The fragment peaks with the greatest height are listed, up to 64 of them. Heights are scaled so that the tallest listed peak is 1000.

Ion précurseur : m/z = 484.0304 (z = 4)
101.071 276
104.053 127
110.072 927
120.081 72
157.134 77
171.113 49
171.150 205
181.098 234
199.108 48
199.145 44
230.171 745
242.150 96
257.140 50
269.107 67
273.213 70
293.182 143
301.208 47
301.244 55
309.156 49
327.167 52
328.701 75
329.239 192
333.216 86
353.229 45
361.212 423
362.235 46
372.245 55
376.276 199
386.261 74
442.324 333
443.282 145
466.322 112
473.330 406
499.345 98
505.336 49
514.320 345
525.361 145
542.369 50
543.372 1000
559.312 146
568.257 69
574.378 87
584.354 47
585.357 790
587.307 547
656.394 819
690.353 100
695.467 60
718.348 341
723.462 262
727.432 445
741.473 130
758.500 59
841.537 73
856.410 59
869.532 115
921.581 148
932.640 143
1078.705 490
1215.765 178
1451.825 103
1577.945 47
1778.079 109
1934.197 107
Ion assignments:
immonium M 104.05
immonium H 110.07
immonium F 120.08
tag ion 230.17
a1 333.22
b1 361.21
y1 376.28
y4²⁺ 466.32
y2 473.33
a3 559.31
y3 574.38
b3 587.31
a4 690.35
b4 718.35
y5 1078.71
y6 1215.77
Proposed sequence: [TMT6plex]-MPEMHFK[TMT6plex]TPK[TMT6plex], probability 99%
Molecular formula: C80[13C]12H148N17[15N]3O20S2
Theoretical neutral mass: 1932.0934 Da
Bond coverage: 8 of 9
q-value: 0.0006
Precursor neutral mass: 1932.092 Da
Stretches of unproven order: P2-E3

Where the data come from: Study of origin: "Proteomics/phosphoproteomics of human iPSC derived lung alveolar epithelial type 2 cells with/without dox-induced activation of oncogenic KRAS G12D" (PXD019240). Organism of origin: Homo sapiens. Experimental condition: strain: iPSC line with NKX2-1 GFP and SFTPC tdTomato reporters; material: iPSC-derived alveolar epithelial type 2 cells; genotype: doxycycline-inducible KRAS G12D in AAVS1; extract: whole proteome; tmt mix: doxycycline vs vehicle. The digestion used trypsin. Which instrument? Q Exactive HF-X. Fragments with a clear isotope pattern were recalculated as singly charged ions.